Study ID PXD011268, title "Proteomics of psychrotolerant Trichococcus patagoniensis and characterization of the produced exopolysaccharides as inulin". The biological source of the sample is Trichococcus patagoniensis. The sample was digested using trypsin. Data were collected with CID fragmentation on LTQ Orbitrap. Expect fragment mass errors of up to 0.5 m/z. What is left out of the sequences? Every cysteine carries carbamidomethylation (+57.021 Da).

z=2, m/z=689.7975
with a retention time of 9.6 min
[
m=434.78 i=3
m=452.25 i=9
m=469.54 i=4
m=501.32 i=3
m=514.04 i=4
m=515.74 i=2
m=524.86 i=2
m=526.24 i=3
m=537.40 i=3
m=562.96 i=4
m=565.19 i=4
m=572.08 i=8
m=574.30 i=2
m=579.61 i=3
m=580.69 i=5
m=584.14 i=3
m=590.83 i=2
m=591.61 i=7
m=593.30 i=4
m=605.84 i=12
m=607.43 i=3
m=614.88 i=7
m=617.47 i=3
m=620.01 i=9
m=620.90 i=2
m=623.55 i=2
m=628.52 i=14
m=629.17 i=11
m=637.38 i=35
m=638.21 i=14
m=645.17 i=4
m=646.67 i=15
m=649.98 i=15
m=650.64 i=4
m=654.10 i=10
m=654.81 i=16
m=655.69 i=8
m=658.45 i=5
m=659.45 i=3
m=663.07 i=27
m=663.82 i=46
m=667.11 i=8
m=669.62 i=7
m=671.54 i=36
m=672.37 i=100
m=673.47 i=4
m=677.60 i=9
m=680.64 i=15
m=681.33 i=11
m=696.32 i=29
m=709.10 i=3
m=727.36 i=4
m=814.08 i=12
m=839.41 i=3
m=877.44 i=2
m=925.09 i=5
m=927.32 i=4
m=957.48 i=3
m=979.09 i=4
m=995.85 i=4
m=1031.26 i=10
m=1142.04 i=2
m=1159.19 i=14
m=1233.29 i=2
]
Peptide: YCQLSHNQQNS (confident, 98%)
Modified residues: only the fixed ones
Elemental formula: C55H83N19O21S
Theoretical neutral mass: 1377.5732 Da
Share of listed intensity explained: 18%
Bond coverage: 5 of 10
Order not fixed by the main ion series: Y1-Q3, S5-Q8
Marked peaks: 814.08 is y7 | 927.32 is y8 | 565.19 is b4 | 1031.26 is b8 | 1159.19 is b9 | 637.38 is b10++ | 572.08 is y5-H2O | 709.10 is y6-H2O | 452.25 is b7++ or b3 | 680.64 is prec-H2O++